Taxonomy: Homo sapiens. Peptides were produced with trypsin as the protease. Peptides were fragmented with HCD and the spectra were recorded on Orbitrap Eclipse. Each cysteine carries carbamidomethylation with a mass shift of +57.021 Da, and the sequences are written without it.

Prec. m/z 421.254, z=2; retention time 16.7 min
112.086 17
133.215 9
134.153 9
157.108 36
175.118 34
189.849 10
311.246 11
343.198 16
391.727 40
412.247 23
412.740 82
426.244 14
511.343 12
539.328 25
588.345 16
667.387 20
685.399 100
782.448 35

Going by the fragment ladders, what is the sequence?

Precursor m/z 421.254 at 2+ works out to 840.493 Da neutral mass.

Starting from water plus a proton (19.018), the y series reads from the C-terminus:
y1 175.118: +156.100 = R
y ion 588.345: +413.227 = an unresolved gap
y ion 685.399: +97.054 = P
The whole peptide (MH+) lies 156.10 above the last y ion, matching R

The b ions, taken from the N-terminus, build up from a proton (1.007):
b ion 426.244: +425.237 = an unresolved gap
b ion 539.328: +113.084 = L/I
b ion 667.387: +128.059 = Q
The last b ion falls 156.10 short of MH+ minus water, which corresponds to R

From b 426.244, y 588.345 and the neutral mass: 172.08 = a gap that may be A + T (this step gives no order)

Partial sequence: RP{172.08}LQR. Any L could be I.

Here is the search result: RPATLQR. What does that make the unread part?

172.08 Da is AT, whose residues add up to 172.085.
Peptide mass: 840.493 Da (calculated).

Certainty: 99%
Peak assignments:
ion	m/z
immonium R-NH3	112.086
y1-H2O	157.108
y1	175.118
y6++	343.198
precursor-H2O++	412.247
precursor-NH3++	412.740
b4	426.244
b5	539.328
y5	588.345
b6	667.387
y6	685.399